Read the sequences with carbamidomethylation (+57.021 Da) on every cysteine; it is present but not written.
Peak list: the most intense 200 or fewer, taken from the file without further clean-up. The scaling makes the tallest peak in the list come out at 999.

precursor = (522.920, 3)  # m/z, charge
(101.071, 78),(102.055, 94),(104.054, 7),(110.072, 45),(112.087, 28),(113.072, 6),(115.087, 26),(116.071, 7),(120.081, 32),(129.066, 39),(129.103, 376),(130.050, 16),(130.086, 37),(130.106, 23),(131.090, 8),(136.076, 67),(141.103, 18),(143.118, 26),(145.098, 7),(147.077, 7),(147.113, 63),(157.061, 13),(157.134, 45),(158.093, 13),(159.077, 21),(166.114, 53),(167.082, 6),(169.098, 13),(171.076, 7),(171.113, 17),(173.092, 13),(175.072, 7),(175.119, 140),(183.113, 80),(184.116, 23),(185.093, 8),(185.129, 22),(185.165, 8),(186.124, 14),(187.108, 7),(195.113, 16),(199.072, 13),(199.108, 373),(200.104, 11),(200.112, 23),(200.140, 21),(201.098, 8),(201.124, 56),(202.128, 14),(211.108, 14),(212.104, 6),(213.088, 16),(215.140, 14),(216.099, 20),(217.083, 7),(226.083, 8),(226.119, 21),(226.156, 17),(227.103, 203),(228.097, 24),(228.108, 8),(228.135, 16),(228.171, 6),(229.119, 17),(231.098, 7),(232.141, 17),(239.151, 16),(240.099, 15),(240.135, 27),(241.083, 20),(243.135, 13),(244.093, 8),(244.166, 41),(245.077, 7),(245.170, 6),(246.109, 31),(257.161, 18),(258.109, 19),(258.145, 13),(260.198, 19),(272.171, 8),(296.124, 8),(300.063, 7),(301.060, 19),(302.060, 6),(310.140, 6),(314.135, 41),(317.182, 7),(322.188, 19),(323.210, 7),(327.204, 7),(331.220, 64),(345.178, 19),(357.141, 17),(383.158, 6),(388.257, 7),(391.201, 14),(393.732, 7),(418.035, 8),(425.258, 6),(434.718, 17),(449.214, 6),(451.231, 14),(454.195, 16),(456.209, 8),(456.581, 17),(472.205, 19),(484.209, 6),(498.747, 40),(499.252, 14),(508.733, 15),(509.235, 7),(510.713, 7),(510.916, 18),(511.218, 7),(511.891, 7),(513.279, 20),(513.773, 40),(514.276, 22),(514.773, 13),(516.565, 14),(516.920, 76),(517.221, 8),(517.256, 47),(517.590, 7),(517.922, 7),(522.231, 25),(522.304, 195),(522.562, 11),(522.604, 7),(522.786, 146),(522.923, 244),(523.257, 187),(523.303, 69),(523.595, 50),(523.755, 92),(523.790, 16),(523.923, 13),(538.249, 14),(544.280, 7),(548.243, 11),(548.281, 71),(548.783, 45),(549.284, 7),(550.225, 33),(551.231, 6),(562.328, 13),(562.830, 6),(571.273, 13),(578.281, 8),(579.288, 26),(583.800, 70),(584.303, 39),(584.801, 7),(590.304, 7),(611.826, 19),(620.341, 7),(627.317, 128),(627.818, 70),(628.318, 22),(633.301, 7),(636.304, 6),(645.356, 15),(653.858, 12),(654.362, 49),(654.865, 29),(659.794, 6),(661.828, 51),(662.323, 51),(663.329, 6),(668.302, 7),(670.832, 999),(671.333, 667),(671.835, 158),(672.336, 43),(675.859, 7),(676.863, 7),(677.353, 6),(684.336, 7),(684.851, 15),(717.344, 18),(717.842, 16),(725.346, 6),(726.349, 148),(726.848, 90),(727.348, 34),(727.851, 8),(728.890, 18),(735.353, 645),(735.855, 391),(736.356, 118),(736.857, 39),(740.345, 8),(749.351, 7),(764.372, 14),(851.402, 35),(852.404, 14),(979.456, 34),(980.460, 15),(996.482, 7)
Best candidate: PESSAVQSSSFERR, confident, 99%
Theoretical neutral mass: 1565.7434 Da | Share of listed intensity explained: 69% | Protein's organism: Homo sapiens | Order taken from the database: S9-E12
Interpreted peaks: 101.071 [imm(Q)] | 102.055 [imm(E)] | 112.087 [imm(R-NH3)] | 120.081 [imm(F)] | 143.118 [AV-CO internal] | 147.077 [SS-CO internal] | 157.061 [SS-H2O internal] | 158.093 [y1-NH3] | 159.077 [SA internal] | 166.114 [y2++] | 171.113 [AV internal] | 175.072 [SS internal] | 175.119 [y1] | 199.072 [ES-H2O internal] | 199.108 [a2] | 200.112 [a2 iso1] | 200.140 [VQ-CO internal] | 216.099 [QS internal] | 217.083 [ES internal] | 227.103 [b2] | 228.097 [SSA-H2O internal] | 228.108 [b2 iso1] | 228.135 [VQ internal] | 240.135 [SAV-H2O internal] | 246.109 [SSA internal] | 258.145 [SAV internal] | 296.124 [b3-H2O] | 314.135 [b3] | 331.220 [y2] | 345.178 [SSAV internal] | 383.158 [b4-H2O] | 391.201 [y6++] | 434.718 [y7++] | 454.195 [b5-H2O] | 472.205 [b5] | 498.747 [y8++] | 499.252 [y8++ iso1] | 516.920 [precursor-H2O+++] | 517.256 [precursor-H2O+++ iso1] | 517.590 [precursor-H2O+++ iso2] | 517.922 [precursor-H2O+++ iso3] | 522.923 [precursor+++] | 523.257 [precursor+++ iso1] | 523.595 [precursor+++ iso2] | 548.281 [y9++] | 548.783 [y9++ iso1] | 549.284 [y9++ iso2] | 571.273 [b6] | 583.800 [y10++] | 584.303 [y10++ iso1] | 584.801 [y10++ iso2] | 590.304 [y4-NH3] | 627.317 [y11++] | 627.818 [y11++ iso1] | 628.318 [y11++ iso2] | 661.828 [y12-H2O++] | 662.323 [y12-H2O++ iso1] | 670.832 [y12++] | 671.333 [y12++ iso1] | 671.835 [y12++ iso2] | 672.336 [y12++ iso3] | 726.349 [y13-H2O++] | 726.848 [y13-H2O++ iso1] | 727.348 [y13-H2O++ iso2] | 727.851 [y13-H2O++ iso3] | 735.353 [y13++] | 735.855 [y13++ iso1] | 736.356 [y13++ iso2] | 736.857 [y13++ iso3] | 764.372 [y6-NH3] | 851.402 [y7-NH3] | 852.404 [y7-NH3 iso1] | 979.456 [y8-NH3] | 980.460 [y8-NH3 iso1] | 996.482 [y8]

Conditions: In terms of species, the sample is from Homo sapiens. Recorded for this sample: strain: K562; material: nuclear fraction; extract: total protein; method: nanoLC-MS/MS Q Exactive Plus, data-dependent. Ion dissociation was performed by HCD.